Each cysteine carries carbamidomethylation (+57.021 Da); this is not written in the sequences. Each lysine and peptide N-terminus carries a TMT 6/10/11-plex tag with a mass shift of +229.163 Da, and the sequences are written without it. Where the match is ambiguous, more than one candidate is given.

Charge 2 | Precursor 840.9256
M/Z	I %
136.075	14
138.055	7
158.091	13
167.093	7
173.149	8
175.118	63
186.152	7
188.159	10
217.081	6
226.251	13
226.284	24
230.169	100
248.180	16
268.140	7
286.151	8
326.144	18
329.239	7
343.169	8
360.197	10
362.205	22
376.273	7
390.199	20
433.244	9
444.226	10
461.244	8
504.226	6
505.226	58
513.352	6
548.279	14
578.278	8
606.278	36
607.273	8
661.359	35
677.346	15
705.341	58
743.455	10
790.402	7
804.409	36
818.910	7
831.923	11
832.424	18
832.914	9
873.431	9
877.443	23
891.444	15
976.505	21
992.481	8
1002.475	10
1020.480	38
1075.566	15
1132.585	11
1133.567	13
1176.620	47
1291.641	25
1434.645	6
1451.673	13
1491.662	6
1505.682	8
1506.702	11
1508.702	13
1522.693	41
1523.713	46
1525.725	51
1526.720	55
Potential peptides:
* CDTVVSEISTGQR 99%
Mods: only the fixed ones | Elemental formula: C65[13C]4H118N19[15N]O26S | Calculated mass: 1679.8351 Da | Cleavages seen: 11 of 12 | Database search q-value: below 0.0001 | Order not shown by the fragments: G11-Q12
Annotation: y1 at 175.118 | y3 at 360.197 | y4 at 461.244 | y5 at 548.279 | y6 at 661.359 | y7 at 790.402 | y8 at 877.443 | y9 at 976.505 | y10 at 1075.566 | y11 at 1176.620 | y12 at 1291.641 | b1 at 390.199 | b2 at 505.226 | b3 at 606.278 | b4 at 705.341 | b5 at 804.409 | b6 at 891.444 | b7 at 1020.480 | b8 at 1133.567 | y1-NH3 at 158.091 | y2-NH3 at 286.151 | y3-NH3 at 343.169 | b6-H2O at 873.431 | b7-H2O at 1002.475 | a1 at 362.205 | a3 at 578.278 | a4 at 677.346 | a7 at 992.481 | p-H2O^2 at 831.923 | int DT at 217.081 | intact tag at 230.169 | p-H2O^2 iso1 at 832.424

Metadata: This one is from Homo sapiens. Sample conditions: strain: SaOS-2; material: osteosarcoma cells; tmt mix: MST4 overexpression and empty vector control, three replicates each. The digesting enzyme was trypsin. Instrument = Orbitrap Fusion; fragmentation = HCD.